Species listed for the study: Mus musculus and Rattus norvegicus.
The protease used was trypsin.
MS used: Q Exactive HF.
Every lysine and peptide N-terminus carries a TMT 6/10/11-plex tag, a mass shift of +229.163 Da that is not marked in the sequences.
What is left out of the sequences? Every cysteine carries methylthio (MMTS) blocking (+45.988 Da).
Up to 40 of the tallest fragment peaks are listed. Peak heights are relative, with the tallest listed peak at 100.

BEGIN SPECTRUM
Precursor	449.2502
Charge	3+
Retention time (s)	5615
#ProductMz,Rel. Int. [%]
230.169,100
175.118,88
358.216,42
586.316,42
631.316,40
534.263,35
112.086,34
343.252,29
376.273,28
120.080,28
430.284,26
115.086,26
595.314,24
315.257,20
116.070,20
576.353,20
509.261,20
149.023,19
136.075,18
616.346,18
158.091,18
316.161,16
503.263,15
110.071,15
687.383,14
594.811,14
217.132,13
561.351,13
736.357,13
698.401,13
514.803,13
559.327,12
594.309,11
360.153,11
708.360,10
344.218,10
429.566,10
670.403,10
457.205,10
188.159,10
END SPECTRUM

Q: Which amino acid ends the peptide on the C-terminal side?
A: R (arginine).

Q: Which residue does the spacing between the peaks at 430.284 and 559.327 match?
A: Peak-to-peak difference 129.043; matches glutamate (E), residue mass 129.043.

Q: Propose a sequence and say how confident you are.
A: LSERPPFDR
Match confidence: very strong, 99%

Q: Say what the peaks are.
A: 112.086: immonium R-17 | 120.080: immonium F | 158.091: y1-17 | 175.118: y1 | 230.169: cleaved tag | 315.257: a1 | 316.161: y5^2 | 343.252: b1 | 358.216: b4^2 | 360.153: internal PFD | 430.284: b2 | 457.205: internal PPFD | 534.263: y4 | 559.327: b3 | 586.316: b8^2 | 631.316: y5 | 698.401: b4-17

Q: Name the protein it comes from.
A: Rho GTPase-activating protein 18 (Arhgap18, A6JPF6, Rattus norvegicus), residues 54 to 62.

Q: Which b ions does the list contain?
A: b1, b2, b3, b4 and b8.

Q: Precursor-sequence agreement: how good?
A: We calculate m/z 449.2524, so the error is -4.8 ppm.